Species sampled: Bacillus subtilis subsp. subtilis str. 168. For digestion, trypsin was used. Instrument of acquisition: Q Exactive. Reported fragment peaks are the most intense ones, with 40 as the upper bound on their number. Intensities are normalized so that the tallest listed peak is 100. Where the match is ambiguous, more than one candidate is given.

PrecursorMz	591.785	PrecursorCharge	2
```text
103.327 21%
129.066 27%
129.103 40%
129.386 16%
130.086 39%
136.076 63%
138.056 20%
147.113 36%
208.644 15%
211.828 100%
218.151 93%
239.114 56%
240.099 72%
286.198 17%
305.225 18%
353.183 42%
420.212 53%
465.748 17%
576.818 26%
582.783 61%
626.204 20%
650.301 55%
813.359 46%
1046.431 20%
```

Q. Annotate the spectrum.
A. 147.113 y1; 218.151 y2; 420.212 y4; 650.301 y6; 813.359 y7; 129.103 y1-H2O; 130.086 y1-NH3; 239.114 b2-H2O; 240.099 b2-NH3; 353.183 b3-NH3; 582.783 parent-H2O++; 136.076 imm(Y)

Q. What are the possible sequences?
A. {"QQLYTESDAK": "confident, 99%"}

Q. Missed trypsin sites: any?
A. Missed sites: 0.